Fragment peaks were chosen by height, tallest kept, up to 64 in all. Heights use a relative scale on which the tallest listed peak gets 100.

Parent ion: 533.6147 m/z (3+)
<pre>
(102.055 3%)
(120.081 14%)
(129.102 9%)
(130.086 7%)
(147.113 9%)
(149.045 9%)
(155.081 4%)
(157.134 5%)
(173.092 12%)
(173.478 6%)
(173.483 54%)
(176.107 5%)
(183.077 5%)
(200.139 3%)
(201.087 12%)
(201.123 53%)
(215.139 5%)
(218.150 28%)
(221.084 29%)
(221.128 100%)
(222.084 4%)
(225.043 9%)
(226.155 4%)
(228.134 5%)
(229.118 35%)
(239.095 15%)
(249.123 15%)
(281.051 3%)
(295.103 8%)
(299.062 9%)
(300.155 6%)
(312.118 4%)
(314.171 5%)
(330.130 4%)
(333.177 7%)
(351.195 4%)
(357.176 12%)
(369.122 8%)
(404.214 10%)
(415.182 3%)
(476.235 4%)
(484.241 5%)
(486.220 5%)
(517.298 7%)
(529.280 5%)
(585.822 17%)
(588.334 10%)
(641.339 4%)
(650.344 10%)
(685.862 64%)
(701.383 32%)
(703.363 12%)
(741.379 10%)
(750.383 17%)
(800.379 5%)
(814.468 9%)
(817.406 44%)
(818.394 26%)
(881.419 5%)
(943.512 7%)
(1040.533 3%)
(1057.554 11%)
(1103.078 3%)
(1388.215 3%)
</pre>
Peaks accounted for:
  147.11 y1 +K
  218.15 y2 +A
  476.24 y4 +EE
  701.38 y6 +PK
  351.20 y6++
  814.47 y7 +L
  943.51 y8 +E
  1057.55 y9 +N
  529.28 y9++
  585.82 y10++ +L
  650.34 y11++ +E
  685.86 y12++ +A
  750.38 y13++ +E
  229.12 b2 +VE
  300.16 b3 +A
  129.10 y1-H2O
  130.09 y1-NH3
  200.14 y2-H2O
  1040.53 y9-NH3
  641.34 y11-H2O++
  741.38 y13-H2O++
  881.42 b8-NH3
  201.12 a2
  312.12 EAE-H2O internal
  314.17 AEL internal
  330.13 EAE internal
  357.18 ELN internal
  484.24 PKEE internal
  486.22 ELNE internal
  102.06 immonium E
Proposed peptide: VEAELNELPKEEAK, confident
Modifications: none | Molecular formula: C69H115N17O26 | Bonds covered: 11 of 13 | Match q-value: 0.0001 | From protein: Obg-like ATPase 1 (CHLRE_13g562150v5, A0A2K3CYZ7) | Species: Chlamydomonas reinhardtii | Order not fixed by the main ion series: P9-K10
Likely co-fragmented peptide: TFNDALADAK (2+), giving b2 249.12, y3 333.18, y4 404.21, y5 517.30, y6 588.33, y7 703.36, y8 817.41

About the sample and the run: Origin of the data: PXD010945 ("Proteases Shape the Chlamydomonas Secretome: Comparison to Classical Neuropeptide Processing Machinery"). Organism of origin: Chlamydomonas reinhardtii. Conditions of this sample: material: soluble secretome of mating gametes; extract: SDS-PAGE gel slice, tryptic digest. Digestion of the proteins employed trypsin. The instrument was Orbitrap Fusion, and the fragmentation method was HCD.